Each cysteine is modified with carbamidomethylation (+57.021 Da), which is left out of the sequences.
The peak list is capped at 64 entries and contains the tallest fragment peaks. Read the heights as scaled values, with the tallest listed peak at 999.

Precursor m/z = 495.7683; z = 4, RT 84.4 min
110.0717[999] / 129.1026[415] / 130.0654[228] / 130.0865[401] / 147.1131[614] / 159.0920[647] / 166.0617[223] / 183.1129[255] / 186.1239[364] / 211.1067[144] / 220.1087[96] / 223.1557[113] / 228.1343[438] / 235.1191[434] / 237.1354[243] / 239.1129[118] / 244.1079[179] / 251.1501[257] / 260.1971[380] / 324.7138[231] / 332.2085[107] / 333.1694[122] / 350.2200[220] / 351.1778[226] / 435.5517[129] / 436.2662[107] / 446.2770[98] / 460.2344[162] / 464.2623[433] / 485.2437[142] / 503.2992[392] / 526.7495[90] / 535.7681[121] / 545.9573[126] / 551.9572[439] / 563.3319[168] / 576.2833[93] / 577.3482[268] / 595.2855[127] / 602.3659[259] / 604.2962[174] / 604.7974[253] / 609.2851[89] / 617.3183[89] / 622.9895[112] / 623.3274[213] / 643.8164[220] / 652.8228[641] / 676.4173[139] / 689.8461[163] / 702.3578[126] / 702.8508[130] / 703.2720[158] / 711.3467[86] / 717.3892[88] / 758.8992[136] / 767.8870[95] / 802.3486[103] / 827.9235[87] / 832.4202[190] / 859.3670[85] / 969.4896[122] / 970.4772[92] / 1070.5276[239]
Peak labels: 147.1131 -> y1; 260.1971 -> y2; 446.2770 -> y3; 503.2992 -> y4; 602.3659 -> y5; 717.3892 -> y6; 832.4202 -> y7; 485.2437 -> y8++; 1070.5276 -> y9; 535.7681 -> y9++; 604.2962 -> y10++; 652.8228 -> y11++; 435.5517 -> y11+++; 702.3578 -> y12++; 758.8992 -> y13++; 551.9572 -> y14+++; 622.9895 -> y16+++; 228.1343 -> b2; 464.2623 -> b4; 577.3482 -> b5; 676.4173 -> b6; 689.8461 -> b12++; 460.2344 -> b12+++; 767.8870 -> b14++; 129.1026 -> y1-H2O; 130.0865 -> y1-NH3; 643.8164 -> y11-H2O++; 211.1067 -> b2-NH3; 623.3274 -> b11-H2O++; 436.2662 -> a4; 223.1557 -> int HL-CO; 235.1191 -> int PH; 237.1354 -> int VH; 239.1129 -> int HT; 244.1079 -> int GW; 251.1501 -> int HL; 350.2200 -> int VHL; 351.1778 -> int NVH; 110.0717 -> immonium H; 159.0920 -> immonium W; 604.7974 -> y10++ isotope
Possible sequences:
1. LNVHLVPHTHDDVGWLK (0.99)
PTMs: none
Chemical formula: C91H138N26O24
Theoretical neutral mass: 1979.0377 Da
Precursor error: +3.2 ppm
Share of listed intensity explained: 77%
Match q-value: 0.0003
Observed mass: 1979.044 Da
Residues the ladder does not order: none

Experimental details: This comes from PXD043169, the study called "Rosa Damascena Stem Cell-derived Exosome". Source species: Rosa x damascena. Proteomic profiling of exosomes derived from Rosa damascena stem cells. Exosome proteins were separated by SDS-PAGE and the gel was cut into molecular-weight fractions that were digested and analysed by LC-MS/MS. Sample details: material: stem cell-derived exosome; extract: SDS-PAGE in-gel tryptic digest. Proteins were cut into peptides with trypsin. MS instrument: Q Exactive.